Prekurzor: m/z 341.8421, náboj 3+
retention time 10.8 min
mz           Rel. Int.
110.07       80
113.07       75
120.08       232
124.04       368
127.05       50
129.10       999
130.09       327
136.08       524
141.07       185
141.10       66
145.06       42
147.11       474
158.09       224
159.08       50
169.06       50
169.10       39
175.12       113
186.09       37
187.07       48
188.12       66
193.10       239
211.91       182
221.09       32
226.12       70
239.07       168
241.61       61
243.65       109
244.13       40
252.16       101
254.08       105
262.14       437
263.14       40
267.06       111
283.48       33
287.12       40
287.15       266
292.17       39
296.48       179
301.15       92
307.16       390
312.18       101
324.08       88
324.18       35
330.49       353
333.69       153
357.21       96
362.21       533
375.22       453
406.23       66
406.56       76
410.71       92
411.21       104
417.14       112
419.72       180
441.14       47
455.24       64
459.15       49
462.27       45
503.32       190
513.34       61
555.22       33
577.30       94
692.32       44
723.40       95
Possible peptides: {"NADGYKLDK": 0.99}
PTMs: none; Calculated monoisotopic mass: 1022.5033 Da; Mass error: +1.2 ppm; Neutral mass: 1022.504 Da
Peaks accounted for:
129.10: y1-H2O
130.09: y1-NH3
136.08: imm Y
147.11: y1
158.09: a2
159.08: AD-CO internal
169.06: b2-NH3
186.09: b2
187.07: AD internal
188.12: y3²⁺
193.10: GY-CO internal
221.09: GY internal
243.65: y4-NH3²⁺
244.13: y2-H2O
252.16: y4²⁺
262.14: y2
292.17: YK internal
333.69: y5²⁺
357.21: y3-H2O
362.21: y6²⁺
375.22: y3
410.71: y7-H2O²⁺
419.72: y7²⁺
455.24: y8²⁺
462.27: GYKL internal
503.32: y4
723.40: y6

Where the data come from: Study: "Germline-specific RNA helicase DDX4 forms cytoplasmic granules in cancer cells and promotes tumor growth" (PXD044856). Organism(s): Homo sapiens. Experimental condition: treatment: anti-DDX4 immunoprecipitation; extract: immunoprecipitate. Peptides were generated by digestion with trypsin. Instrument and fragmentation method: LTQ Orbitrap Elite, HCD.